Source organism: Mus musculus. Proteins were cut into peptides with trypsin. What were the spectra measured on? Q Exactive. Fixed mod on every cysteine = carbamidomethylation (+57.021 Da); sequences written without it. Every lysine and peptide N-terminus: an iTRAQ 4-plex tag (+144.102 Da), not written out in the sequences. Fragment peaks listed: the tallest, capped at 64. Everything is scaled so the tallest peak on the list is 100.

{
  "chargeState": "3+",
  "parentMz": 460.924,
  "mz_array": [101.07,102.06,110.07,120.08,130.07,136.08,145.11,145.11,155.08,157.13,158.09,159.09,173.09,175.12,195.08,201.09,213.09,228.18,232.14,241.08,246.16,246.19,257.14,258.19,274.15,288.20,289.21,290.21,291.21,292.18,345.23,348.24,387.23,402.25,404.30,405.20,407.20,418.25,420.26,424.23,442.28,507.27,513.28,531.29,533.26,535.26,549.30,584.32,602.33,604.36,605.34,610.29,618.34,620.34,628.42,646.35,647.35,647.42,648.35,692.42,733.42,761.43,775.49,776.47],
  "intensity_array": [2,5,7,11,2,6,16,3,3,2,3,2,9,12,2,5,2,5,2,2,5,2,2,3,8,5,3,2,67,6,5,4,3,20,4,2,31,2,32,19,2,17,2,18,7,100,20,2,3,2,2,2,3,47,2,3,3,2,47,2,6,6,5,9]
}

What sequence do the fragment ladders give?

The precursor m/z of 460.924 at charge 3+ translates to a neutral mass of 1379.750 Da.

The y-ion series, read from the C-terminus, with a start of 19.018 (water plus a proton):
y1 291.21: +272.19 = K(+144.10)
y2 420.26: +129.05 = E
y3 549.30: +129.04 = E
y4 620.34: +71.04 = A
y5 733.42: +113.08 = L/I
The gap from the last y ion to the whole peptide (MH+) is 647.34, which corresponds to an open gap

b ions in order from the N-terminus, measured from a proton (1.007):
b1 292.18: +291.17 = F with the terminal +144.10
b2 407.20: +115.02 = D
b3 535.26: +128.06 = Q
b4 648.35: +113.09 = L/I
b5 761.43: +113.08 = L/I

The matching sequence is FDQLLAEEK, which has a calculated mass of 1379.754 Da. Telling L from I takes more than these masses.

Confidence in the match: high, 99%
Fragment assignments:
101.07 → imm Q
102.06 → imm E
120.08 → imm F
145.11 → tag ion
173.09 → internal AE-28
201.09 → internal AE
291.21 → y1
292.18 → b1
402.25 → y2-18
407.20 → b2
420.26 → y2
507.27 → a3
531.29 → y3-18
535.26 → b3
549.30 → y3
602.33 → y4-18
620.34 → y4
648.35 → b4
733.42 → y5
761.43 → b5